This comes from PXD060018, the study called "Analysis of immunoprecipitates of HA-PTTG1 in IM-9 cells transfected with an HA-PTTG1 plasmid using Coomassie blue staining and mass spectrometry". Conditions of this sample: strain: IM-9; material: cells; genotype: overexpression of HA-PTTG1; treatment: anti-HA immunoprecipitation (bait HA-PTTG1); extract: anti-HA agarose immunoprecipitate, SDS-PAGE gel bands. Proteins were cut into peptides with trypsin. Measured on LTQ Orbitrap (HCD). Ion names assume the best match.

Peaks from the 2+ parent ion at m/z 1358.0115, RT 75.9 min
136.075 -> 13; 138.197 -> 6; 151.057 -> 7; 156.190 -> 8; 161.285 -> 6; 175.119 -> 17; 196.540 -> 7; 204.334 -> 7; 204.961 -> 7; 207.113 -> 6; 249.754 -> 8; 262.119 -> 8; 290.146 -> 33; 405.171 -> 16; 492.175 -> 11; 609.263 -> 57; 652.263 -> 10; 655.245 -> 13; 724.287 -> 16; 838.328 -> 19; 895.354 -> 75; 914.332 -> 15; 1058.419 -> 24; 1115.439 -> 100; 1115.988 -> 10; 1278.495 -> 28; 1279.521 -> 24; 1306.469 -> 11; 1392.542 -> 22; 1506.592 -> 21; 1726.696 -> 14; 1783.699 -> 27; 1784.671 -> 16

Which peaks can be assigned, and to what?
175.119: y1 +R | 290.146: y2 +D | 405.171: y3 +D | 609.263: y5 +GF | 724.287: y6 +D | 838.328: y7 +N | 895.354: y8 +G | 1058.419: y9 +Y | 1115.439: y10 +G | 1278.495: y11 +Y | 1392.542: y12 +N | 1506.592: y13 +N | 1726.696: y15 +GY | 1783.699: y16 +G | 914.332: b9-H2O | 1306.469: b13-NH3 | 262.119: internal GGF | 136.075: imm Y

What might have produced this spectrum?
GGYGGFDDYGGYNNYGYGNDGFDDR (99%)

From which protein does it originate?
Heterogeneous nuclear ribonucleoprotein H3 (HNRNPH3, P31942), residues 145 to 169.

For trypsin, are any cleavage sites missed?
No missed cleavages.

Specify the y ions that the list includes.
y1, y2, y3, y5, y6, y7, y8, y9, y10, y11, y12, y13, y15 and y16.

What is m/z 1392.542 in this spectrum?
It is y12 at m/z 1392.542: the last 12 residues (NYGYGNDGFDDR), charge 1+.